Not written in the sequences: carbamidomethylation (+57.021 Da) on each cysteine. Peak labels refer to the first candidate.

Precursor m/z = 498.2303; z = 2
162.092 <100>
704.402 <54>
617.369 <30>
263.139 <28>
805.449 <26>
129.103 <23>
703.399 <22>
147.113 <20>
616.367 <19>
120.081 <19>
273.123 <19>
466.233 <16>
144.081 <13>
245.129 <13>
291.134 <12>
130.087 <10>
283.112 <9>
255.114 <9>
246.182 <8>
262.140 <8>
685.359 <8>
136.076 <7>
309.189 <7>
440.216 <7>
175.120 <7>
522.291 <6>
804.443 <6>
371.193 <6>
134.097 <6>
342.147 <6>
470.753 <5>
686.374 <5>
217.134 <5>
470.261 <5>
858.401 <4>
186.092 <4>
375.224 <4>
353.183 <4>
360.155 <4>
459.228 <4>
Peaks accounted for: {"F immonium": 120.081, "y1-H2O": 129.103, "y1-NH3": 130.087, "Y immonium": 136.076, "y1": 147.113, "y2": 262.140, "a2": 283.112, "y3": 375.224, "prec-CH4SO++": 466.233, "y4": 522.291, "y5": 685.359}
Possible identities:
1) M(ox)YYFLDK, firm
Formula: C48H66N8O13S
Calculated monoisotopic mass: 994.4470 Da
Precursor error: -1.0 ppm
Matched intensity: 23%
Cleavages seen: 5 of 6
Protein match: Large ribosomal subunit protein uL5 (rplE, A0ABT6T991)
Position in protein: 97-103
Neutral mass: 994.446 Da
Residues the ladder does not order: M1-Y2

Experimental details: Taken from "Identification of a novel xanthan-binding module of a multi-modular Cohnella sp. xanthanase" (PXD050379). Source organism: Cohnella sp. The sample: strain: 56 VKM B-36720; genome: JAZDQE000000000; material: culture supernatant (secretome); extract: in-gel tryptic digest. Proteolysis was carried out with trypsin. The measurements used Q Exactive HF as the mass spectrometer and HCD for fragmentation.